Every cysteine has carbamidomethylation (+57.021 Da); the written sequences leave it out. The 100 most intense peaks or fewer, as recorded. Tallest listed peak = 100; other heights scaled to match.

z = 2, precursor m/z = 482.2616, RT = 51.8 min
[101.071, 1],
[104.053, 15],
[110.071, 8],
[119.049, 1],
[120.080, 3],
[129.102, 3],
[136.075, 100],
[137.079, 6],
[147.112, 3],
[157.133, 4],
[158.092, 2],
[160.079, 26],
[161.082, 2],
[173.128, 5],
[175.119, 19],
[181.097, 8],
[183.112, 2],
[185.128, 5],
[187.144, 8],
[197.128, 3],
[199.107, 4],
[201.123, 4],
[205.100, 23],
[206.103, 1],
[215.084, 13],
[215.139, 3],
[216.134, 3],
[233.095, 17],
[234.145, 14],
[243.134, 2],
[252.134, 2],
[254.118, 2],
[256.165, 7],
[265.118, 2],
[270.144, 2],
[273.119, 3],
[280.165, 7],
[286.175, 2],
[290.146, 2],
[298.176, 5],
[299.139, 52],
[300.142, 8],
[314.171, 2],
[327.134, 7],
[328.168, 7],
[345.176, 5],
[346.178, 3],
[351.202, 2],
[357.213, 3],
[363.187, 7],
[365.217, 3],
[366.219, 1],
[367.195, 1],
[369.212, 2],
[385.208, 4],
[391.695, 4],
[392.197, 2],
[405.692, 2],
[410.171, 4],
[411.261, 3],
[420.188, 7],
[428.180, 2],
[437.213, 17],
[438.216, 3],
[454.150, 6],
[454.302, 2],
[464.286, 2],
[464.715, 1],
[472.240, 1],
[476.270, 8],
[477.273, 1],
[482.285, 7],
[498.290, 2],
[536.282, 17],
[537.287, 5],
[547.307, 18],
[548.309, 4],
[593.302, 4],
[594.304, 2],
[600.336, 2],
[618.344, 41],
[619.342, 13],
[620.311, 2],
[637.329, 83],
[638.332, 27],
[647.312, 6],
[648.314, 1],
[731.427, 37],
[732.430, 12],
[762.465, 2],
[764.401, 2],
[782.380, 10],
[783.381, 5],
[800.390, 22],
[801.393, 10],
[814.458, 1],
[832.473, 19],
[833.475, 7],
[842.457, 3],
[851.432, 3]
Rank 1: MTIAALESK
Estimated probability: 99%
Formula: C41H74N10O14S
Precursor mass error: -2.1 ppm
Explained intensity: 34%
Backbone bonds with an ion: 8 of 8
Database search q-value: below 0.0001
Protein: Myosin-14 (MYH14, Q7Z406)
Protein's organism: Homo sapiens
Neutral mass: 962.509 Da
Order taken from the database: none
Labelled peaks: 147.112 -> y1+, 234.145 -> y2+, 363.187 -> y3+, 476.270 -> y4+, 547.307 -> y5+, 618.344 -> y6+, 731.427 -> y7+, 832.473 -> y8+, 233.095 -> b2+, 129.102 -> y1-H2O+, 216.134 -> y2-H2O+, 345.176 -> y3-H2O+, 600.336 -> y6-H2O+, 357.213 -> y7-H2O++, 814.458 -> y8-H2O+, 215.084 -> b2-H2O+, 328.168 -> b3-H2O+, 205.100 -> a2+, 256.165 -> internal IAA, 286.175 -> internal TIA, 314.171 -> internal ALE, 385.208 -> internal AALE, 104.053 -> immonium M, 206.103 -> a2+ 13C, 477.273 -> y4+ 13C, 548.309 -> y5+ 13C, 619.342 -> y6+ 13C, 732.430 -> y7+ 13C, 833.475 -> y8+ 13C
Another precursor seems to contribute: YYTVFDR/2 at m/z 482.23, with 175.119 -> y1+, 290.146 -> y2+, 327.134 -> b2+, 428.180 -> b3+, 437.213 -> y3+, 536.282 -> y4+, 637.329 -> y5+, 800.390 -> y6+

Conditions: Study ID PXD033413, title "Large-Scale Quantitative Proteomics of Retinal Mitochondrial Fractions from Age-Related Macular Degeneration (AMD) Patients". The material is from Homo sapiens. Sample details: material: retinal pigment epithelium, organelle-enriched fraction; clinical group: no AMD (Minnesota Grading System stage 1). Proteolytic enzyme: trypsin. Measured on Orbitrap Fusion Lumos.